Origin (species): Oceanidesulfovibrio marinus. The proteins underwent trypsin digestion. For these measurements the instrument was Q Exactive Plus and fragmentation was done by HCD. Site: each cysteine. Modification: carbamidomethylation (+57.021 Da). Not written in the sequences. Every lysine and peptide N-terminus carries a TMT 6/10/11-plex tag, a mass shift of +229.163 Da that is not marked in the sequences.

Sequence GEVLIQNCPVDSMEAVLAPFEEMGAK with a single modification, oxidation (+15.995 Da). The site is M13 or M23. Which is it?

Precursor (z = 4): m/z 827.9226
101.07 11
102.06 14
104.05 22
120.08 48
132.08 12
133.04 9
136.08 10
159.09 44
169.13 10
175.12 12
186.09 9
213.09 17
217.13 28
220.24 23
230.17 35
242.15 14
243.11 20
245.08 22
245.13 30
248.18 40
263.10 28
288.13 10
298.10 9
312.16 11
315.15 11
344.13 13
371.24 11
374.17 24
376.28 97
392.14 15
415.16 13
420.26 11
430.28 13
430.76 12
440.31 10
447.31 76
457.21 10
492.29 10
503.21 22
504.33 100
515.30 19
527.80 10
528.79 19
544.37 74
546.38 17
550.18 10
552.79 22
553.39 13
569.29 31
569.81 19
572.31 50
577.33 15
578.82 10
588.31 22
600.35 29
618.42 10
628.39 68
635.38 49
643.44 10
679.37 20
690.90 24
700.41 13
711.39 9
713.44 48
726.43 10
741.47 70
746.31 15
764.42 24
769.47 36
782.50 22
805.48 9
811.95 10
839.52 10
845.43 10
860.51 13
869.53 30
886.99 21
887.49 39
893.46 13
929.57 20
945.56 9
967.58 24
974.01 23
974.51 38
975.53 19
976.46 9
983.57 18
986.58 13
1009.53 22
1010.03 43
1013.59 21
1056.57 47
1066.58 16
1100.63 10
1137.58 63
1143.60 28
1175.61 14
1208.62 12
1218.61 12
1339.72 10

M13 is the site: GEVLIQNCPVDSM(ox)EAVLAPFEEMGAK. M13 fits y8++ at 569.29, y4+ at 635.38 and y8+ at 1137.58; the alternative, M23, fails to.

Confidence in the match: 99%
Marked peaks: 504.33 (y3+) | 376.28 (y1+) | 447.31 (y2+) | 741.47 (b5+) | 628.39 (b4+) | 1137.58 (y8+) | 635.38 (y4+) | 120.08 (imm(F)) | 230.17 (whole tag) | 569.29 (y8++) | 869.53 (b6+) | 1143.60 (b8+) | 374.17 (PFE internal) | 764.42 (y5+) | 503.21 (PFEE internal) | 104.05 (imm(M)) | 515.30 (b3+) | 983.57 (b7+) | 102.06 (imm(E)) | 893.46 (y6+) | 430.28 (y2-NH3+) | 1208.62 (y9+) | 312.16 (PVD internal) | 101.07 (imm(Q)) | 1339.72 (b10+) | 133.04 (imm(C(cam))) | 976.46 (y16-H2O++)